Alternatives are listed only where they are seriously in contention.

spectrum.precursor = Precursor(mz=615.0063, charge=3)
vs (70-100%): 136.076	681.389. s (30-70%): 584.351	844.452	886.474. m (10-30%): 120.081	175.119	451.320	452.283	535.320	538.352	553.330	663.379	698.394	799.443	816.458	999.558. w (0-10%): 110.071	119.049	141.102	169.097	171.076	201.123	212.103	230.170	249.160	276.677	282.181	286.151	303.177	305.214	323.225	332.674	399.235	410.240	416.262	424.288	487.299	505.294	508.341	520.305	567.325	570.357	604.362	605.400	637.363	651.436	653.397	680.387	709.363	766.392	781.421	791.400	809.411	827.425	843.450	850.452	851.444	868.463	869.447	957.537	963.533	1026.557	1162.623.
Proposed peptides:
1. [TMTpro]-FTQYLSTNPALQR	confident
PTMs: a TMTpro tag on the N-terminus
Chemical formula: C77[13C]7H132N20[15N]2O24
Precursor error: +0.6 ppm
Matched intensity: 83%
Cleavages seen: 12 of 12
Measured neutral mass: 1841.997 Da
Stretches of unproven order: none
Marked peaks:
| m/z | ion |
|---|---|
| 120.081 | immonium F |
| 136.076 | immonium Y |
| 141.102 | int. PA-CO |
| 169.097 | int. PA |
| 175.119 | y1+ |
| 201.123 | int. LS |
| 212.103 | int. NP |
| 282.181 | int. PAL |
| 286.151 | y2-NH3+ |
| 303.177 | y2+ |
| 305.214 | cleaved tag |
| 399.235 | y3-NH3+ |
| 410.240 | int. PALQ |
| 416.262 | y3+ |
| 424.288 | a1+ |
| 452.283 | b1+ |
| 487.299 | y4+ |
| 535.320 | b2-H2O+ |
| 553.330 | b2+ |
| 567.325 | y5-NH3+ |
| 584.351 | y5+ |
| 653.397 | a3+ |
| 663.379 | b3-H2O+ |
| 681.389 | b3+ |
| 698.394 | y6+ |
| 799.443 | y7+ |
| 816.458 | a4+ |
| 827.425 | b4-NH3+ |
| 844.452 | b4+ |
| 868.463 | y8-H2O+ |
| 869.447 | y8-NH3+ |
| 886.474 | y8+ |
| 957.537 | b5+ |
| 999.558 | y9+ |
| 1026.557 | b6-H2O+ |
| 1162.623 | y10+ |

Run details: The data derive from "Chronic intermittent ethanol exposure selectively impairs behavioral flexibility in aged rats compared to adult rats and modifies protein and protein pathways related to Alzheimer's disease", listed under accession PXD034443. The sample originates from Rattus norvegicus. Sample details: material: hippocampus; time: young adult (8 weeks old at start); tmt mix: ethanol gavage and water gavage rats; fraction: 16. Cleaved with trypsin. Acquisition was done on Q Exactive HF.